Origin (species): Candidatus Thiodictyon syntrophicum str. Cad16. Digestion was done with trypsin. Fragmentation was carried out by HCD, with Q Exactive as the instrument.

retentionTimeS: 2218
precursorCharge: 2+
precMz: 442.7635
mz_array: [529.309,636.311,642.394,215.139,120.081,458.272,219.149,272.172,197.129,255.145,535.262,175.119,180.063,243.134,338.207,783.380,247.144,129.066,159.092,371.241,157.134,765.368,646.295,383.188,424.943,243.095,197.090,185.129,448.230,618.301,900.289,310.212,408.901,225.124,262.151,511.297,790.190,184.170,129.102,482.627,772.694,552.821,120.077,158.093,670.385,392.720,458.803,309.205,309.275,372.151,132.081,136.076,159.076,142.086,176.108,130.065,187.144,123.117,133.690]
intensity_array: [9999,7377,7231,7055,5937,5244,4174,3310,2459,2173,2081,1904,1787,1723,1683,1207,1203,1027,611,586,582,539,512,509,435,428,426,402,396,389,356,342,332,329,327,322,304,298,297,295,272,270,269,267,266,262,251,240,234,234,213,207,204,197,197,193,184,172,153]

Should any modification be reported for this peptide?
Nope.

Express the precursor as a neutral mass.
883.512 Da, from (m/z − 1.00728) × 2.

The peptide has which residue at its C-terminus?
That is arginine (R).

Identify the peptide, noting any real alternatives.
EIIASVPR (prob. 99%)

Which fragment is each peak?
| m/z | ion |
|---|---|
| 529.309 | y5 |
| 642.394 | y6 |
| 215.139 | a2 |
| 458.272 | y4 |
| 272.172 | y2 |
| 197.129 | VP internal |
| 255.145 | y2-NH3 |
| 175.119 | y1 |
| 243.134 | b2 |
| 338.207 | b3-H2O |
| 371.241 | y3 |
| 157.134 | IA-CO internal |
| 185.129 | IA internal |
| 225.124 | b2-H2O |
| 511.297 | y5-H2O |
| 158.093 | y1-NH3 |
| 159.076 | AS internal |

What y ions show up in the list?
y1, y2, y3, y4, y5 and y6.

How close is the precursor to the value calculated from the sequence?
With a calculated m/z of 442.7636, the error comes to -0.3 ppm.

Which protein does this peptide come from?
Metalloprotease TldD (THSYN_02765, A0A2K8U4L0), residues 375 to 382.

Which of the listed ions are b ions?
b2.